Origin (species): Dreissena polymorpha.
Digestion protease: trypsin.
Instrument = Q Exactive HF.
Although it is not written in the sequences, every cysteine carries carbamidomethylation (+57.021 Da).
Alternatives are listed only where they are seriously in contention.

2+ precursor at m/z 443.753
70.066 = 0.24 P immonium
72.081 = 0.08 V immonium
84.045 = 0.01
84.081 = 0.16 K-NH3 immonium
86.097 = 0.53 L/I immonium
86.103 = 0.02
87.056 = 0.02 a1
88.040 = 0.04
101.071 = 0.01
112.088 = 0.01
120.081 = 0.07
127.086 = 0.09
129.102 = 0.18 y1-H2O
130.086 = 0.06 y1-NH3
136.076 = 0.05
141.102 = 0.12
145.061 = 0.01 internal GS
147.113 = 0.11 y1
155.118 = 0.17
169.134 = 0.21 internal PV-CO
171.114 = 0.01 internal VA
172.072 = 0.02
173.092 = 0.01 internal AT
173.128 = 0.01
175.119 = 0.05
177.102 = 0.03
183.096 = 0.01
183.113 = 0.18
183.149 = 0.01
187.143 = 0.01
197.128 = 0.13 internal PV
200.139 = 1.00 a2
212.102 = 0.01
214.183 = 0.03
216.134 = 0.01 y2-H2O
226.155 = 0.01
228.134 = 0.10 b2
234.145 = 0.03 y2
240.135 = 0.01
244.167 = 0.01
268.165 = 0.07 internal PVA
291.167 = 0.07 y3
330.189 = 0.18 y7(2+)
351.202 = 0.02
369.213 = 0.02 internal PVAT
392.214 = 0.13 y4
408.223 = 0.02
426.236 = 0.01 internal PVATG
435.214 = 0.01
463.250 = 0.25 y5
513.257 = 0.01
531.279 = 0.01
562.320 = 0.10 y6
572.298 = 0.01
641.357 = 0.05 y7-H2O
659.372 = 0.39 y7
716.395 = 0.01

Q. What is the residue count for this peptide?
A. Its length is 9 residues.

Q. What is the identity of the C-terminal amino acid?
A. Lysine, i.e. K.

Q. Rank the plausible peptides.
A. NIPVATGSK
Confidence: 0.99
Also possible: n/a

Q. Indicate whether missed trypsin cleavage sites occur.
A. No, none.

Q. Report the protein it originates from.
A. Prohibitin (DPMN_007351, A0A9D4RVY5), residues 21 to 29.